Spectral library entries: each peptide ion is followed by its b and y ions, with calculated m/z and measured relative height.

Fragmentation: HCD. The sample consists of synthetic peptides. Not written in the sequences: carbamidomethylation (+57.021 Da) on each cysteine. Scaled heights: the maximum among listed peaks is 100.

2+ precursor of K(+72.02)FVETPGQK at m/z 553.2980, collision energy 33
[147.113, 32%] y1
[275.171, 6%] y2
[330.172, 4%] y6 2+
[332.193, 7%] y3
[348.192, 35%] b2
[379.706, 1%] y7 2+
[429.246, 88%] y4
[447.260, 20%] b3
[530.293, 30%] y5
[576.303, 41%] b4
[659.336, 31%] y6
[677.350, 3%] b5
[758.404, 83%] y7
[905.473, 100%] y8

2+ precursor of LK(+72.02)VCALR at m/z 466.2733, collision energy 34
[175.119, 100%] y1
[288.203, 19%] y2
[314.207, 57%] b2
[359.240, 21%] y3
[413.276, 7%] b3

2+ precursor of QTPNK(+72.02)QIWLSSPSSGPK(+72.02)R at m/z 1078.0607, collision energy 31
[175.119, 41%] y1
[230.114, 7%] b2
[441.209, 10%] b4
[472.288, 4%] y3
[529.309, 25%] y4
[591.319, 6%] b9 2+
[616.341, 19%] y5
[641.325, 14%] b5
[678.351, 6%] b11 2+
[703.373, 5%] y6
[800.426, 55%] y7
[882.468, 9%] b7
[887.458, 69%] y8
[914.981, 10%] y15 2+
[963.508, 36%] y16 2+
[974.490, 100%] y9
[1087.574, 56%] y10
[1273.654, 95%] y11
[1386.738, 11%] y12
[1514.796, 15%] y13

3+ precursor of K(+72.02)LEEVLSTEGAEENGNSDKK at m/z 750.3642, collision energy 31
[147.113, 73%] y1
[239.137, 2%] y4 2+
[275.208, 79%] y2
[296.158, 2%] y5 2+
[314.207, 100%] b2
[324.669, 14%] y6 2+
[336.184, 6%] b5 2+
[390.235, 10%] y3
[392.726, 4%] b6 2+
[436.242, 7%] b7 2+
[443.250, 76%] b3
[486.766, 5%] b8 2+
[546.252, 4%] y10 2+
[551.287, 8%] b9 2+
[572.293, 61%] b4
[579.798, 2%] b10 2+
[591.310, 11%] y5
[639.284, 4%] y12 2+
[648.331, 79%] y6
[671.361, 82%] b5
[679.838, 7%] b12 2+
[733.324, 46%] y14 2+
[784.445, 34%] b6
[871.477, 12%] b7
[886.913, 8%] b16 2+
[930.429, 1%] b17 2+
[968.443, 3%] y18 2+
[972.525, 13%] b8
[1091.496, 2%] y10
[1101.567, 10%] b9
[1229.626, 1%] b11

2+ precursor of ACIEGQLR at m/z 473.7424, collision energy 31
[175.119, 42%] y1
[232.075, 66%] b2
[288.203, 5%] y2
[345.159, 7%] b3
[358.208, 2%] y6 2+
[416.262, 3%] y3
[438.224, 4%] y7 2+
[473.283, 100%] y4
[531.223, 1%] b5
[602.326, 81%] y5
[659.282, 1%] b6
[715.410, 87%] y6
[772.366, 1%] b7
[875.440, 2%] y7

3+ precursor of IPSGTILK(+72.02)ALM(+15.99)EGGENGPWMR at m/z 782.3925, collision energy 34
[175.119, 100%] y1
[211.144, 65%] b2
[298.176, 26%] b3
[355.198, 19%] b4
[441.768, 11%] b8 2+
[456.245, 13%] b5
[569.329, 11%] b6
[682.413, 41%] b7
[953.567, 52%] b9
[1066.651, 38%] b10

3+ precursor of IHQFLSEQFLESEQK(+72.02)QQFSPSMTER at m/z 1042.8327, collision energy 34
[175.119, 32%] y1
[251.150, 29%] b2
[304.162, 11%] y2
[379.209, 30%] b3
[404.187, 4%] y7 2+
[405.209, 25%] y3
[492.251, 7%] b8 2+
[526.277, 19%] b4
[536.250, 10%] y4
[622.327, 5%] b10 2+
[623.282, 11%] y5
[639.361, 23%] b5
[720.334, 100%] y6
[726.393, 7%] b6
[807.367, 88%] y7
[855.436, 11%] b7
[954.435, 69%] y8
[983.495, 30%] b8
[1082.494, 62%] y9
[1130.563, 30%] b9
[1210.552, 52%] y10
[1243.647, 17%] b10
[1372.690, 19%] b11
[1410.668, 18%] y11
[1459.722, 4%] b12
[1538.727, 9%] y12
[1588.764, 5%] b13
[1716.823, 9%] b14
[1754.801, 6%] y14

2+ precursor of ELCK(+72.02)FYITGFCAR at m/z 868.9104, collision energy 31
[175.119, 100%] y1
[243.134, 64%] b2
[246.156, 17%] y2
[403.165, 6%] b3
[553.255, 3%] y4
[610.277, 9%] y5
[824.408, 3%] y7
[1026.496, 8%] b7
[1127.544, 11%] b8
[1184.566, 3%] b9
[1334.656, 1%] y10